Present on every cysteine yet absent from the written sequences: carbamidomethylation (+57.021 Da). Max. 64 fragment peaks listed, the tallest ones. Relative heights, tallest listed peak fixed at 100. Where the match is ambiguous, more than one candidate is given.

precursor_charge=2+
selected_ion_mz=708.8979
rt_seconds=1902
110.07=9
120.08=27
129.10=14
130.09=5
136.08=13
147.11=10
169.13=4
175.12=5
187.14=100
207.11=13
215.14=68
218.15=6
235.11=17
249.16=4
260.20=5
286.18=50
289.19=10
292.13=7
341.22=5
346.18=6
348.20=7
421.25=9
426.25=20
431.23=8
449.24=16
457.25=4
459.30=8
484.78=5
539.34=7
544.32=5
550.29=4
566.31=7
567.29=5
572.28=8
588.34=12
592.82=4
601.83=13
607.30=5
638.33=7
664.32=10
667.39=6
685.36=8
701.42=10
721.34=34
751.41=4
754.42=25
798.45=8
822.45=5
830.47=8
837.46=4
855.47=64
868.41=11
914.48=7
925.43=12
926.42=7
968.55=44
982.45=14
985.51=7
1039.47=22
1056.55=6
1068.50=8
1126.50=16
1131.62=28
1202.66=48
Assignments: 147.11 -> y_1, 218.15 -> y_2, 289.19 -> y_3, 426.25 -> y_4, 539.34 -> y_5, 667.39 -> y_6, 754.42 -> y_7, 855.47 -> y_8, 968.55 -> y_9, 484.78 -> y_9++, 1131.62 -> y_10, 566.31 -> y_10++, 1202.66 -> y_11, 601.83 -> y_11++, 215.14 -> b_2, 286.18 -> b_3, 449.24 -> b_4, 129.10 -> y_1-H2O, 130.09 -> y_1-NH3, 837.46 -> y_8-H2O, 592.82 -> y_11-H2O++, 431.23 -> b_4-H2O, 544.32 -> b_5-H2O, 187.14 -> a_2, 421.25 -> a_4, 207.11 -> int. AY-CO, 235.11 -> int. AY, 110.07 -> immonium H, 136.08 -> immonium Y
Best hit: TIAYLTSQLHAAK
Reliability: confident
Modified residues: none
Theoretical neutral mass: 1415.7773 Da
Mass error: +2.8 ppm
From protein: Coiled-coil domain-containing protein 92 (CCDC92, Q53HC0)
Order not shown by the fragments: T1-I2

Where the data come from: Origin (species): Homo sapiens. How were the ions fragmented? By HCD.